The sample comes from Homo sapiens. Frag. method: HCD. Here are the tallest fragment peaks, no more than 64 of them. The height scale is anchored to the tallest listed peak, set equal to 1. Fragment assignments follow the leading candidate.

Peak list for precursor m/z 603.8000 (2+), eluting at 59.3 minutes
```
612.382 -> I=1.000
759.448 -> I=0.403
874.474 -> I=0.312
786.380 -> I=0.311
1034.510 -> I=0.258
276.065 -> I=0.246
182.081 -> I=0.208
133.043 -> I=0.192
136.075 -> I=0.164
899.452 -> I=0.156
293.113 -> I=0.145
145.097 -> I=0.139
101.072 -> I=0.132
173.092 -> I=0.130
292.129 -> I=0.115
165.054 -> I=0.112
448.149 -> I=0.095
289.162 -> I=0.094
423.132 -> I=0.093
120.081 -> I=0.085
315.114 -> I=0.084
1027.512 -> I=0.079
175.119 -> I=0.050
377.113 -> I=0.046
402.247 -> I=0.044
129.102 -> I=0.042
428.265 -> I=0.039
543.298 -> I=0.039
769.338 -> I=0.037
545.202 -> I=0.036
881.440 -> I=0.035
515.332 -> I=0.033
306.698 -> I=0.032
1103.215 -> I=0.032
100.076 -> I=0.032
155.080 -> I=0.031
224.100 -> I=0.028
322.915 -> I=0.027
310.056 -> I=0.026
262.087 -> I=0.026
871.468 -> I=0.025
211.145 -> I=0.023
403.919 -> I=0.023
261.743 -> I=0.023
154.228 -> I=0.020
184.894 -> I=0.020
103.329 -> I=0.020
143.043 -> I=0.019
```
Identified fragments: {"120.081": "imm F", "133.043": "imm C(cam)", "145.097": "a_2", "155.080": "b_2-H2O", "173.092": "b_2", "175.119": "y_1", "211.145": "internal PL", "262.087": "internal TC[+57.0215]", "276.065": "internal C[+57.0215]D", "289.162": "y_2", "306.698": "y_5²⁺", "315.114": "b_3-H2O", "377.113": "internal TC[+57.0215]D", "402.247": "y_3", "423.132": "internal C[+57.0215]DF", "448.149": "b_4", "515.332": "y_4", "612.382": "y_5", "759.448": "y_6", "874.474": "y_7", "1034.510": "y_8"}
Proposed sequence: ATC[+57.0215]DFPLLNR, probability 0.99
PTMs: carbamidomethylation on C3
Chemical formula: C52H83N15O16S
From protein: Vacuolar protein sorting-associated protein 18 homolog (VPS18, Q9P253)
Order taken from the database: A1-T2